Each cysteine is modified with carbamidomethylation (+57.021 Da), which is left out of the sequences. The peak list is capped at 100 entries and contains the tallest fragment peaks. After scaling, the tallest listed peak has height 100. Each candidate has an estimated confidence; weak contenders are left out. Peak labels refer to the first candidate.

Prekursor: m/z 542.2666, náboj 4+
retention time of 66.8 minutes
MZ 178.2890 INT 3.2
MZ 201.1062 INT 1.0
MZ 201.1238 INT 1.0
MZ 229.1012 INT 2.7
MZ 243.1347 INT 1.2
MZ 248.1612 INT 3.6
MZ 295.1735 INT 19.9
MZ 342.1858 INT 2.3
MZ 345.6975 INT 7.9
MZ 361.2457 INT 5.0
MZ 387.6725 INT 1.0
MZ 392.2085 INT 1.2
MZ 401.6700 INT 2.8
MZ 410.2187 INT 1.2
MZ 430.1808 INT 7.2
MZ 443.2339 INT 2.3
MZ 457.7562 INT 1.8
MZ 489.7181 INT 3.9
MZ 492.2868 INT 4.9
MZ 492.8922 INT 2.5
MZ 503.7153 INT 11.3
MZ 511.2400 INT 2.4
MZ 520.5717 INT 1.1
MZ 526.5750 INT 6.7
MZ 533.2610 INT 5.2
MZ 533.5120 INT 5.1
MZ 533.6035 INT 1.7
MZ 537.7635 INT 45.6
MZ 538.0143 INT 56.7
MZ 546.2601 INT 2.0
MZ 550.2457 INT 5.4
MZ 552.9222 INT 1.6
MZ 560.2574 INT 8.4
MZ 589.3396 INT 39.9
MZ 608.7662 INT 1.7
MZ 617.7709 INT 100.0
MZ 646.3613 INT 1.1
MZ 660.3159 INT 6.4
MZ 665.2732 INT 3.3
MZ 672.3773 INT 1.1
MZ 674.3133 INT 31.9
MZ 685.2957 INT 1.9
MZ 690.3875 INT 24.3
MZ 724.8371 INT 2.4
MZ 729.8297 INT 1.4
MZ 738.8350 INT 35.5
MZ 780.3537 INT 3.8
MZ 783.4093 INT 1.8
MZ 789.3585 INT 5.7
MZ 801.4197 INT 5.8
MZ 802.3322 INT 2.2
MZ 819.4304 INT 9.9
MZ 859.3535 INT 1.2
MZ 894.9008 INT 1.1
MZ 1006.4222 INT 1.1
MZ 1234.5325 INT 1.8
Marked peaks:
- internal PM-28, 201.1062
- internal PM, 229.1012
- internal IE, 243.1347
- y2, 248.1612
- y5^2, 295.1735
- internal PML, 342.1858
- y6^2, 345.6975
- y3, 361.2457
- b6^2, 401.6700
- y7^2, 410.2187
- b7^2, 430.1808
- internal TPML, 443.2339
- y8-18^2, 457.7562
- y4, 492.2868
- b12^3, 492.8922
- b8^2, 503.7153
- b13^3, 526.5750
- prec-18^4, 537.7635
- prec-17^4, 538.0143
- b4, 550.2457
- b9^2, 560.2574
- y5, 589.3396
- b10-18^2, 608.7662
- b10^2, 617.7709
- b5, 665.2732
- y6-18, 672.3773
- b11^2, 674.3133
- y6, 690.3875
- b12-18^2, 729.8297
- b12^2, 738.8350
- b13-18^2, 780.3537
- b13^2, 789.3585
- y7-18, 801.4197
- b6, 802.3322
- y7, 819.4304
- b7, 859.3535
- b15-17^2, 894.9008
- b8, 1006.4222
- b10, 1234.5325
Likeliest peptide: RFMDDHGFLDIETPMLTK (near certain, 99%)
Modified residues: none
Elemental formula: C96H148N24O29S2
Theoretical neutral mass: 2165.0285 Da
Explained intensity: 92%
Protein: Aspartate--tRNA ligase (aspS, Q8XCI7)
Precursor neutral mass: 2165.037 Da
Order not shown by the fragments: R1-D4, T17-K18

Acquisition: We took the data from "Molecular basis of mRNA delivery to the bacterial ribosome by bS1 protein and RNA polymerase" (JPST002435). Organism(s): Escherichia coli. Conditions of this sample: fraction: peptide SEC fraction 8. The sample was digested using trypsin. The fragmentation method was HCD, and the measurements were made on Orbitrap Fusion Lumos.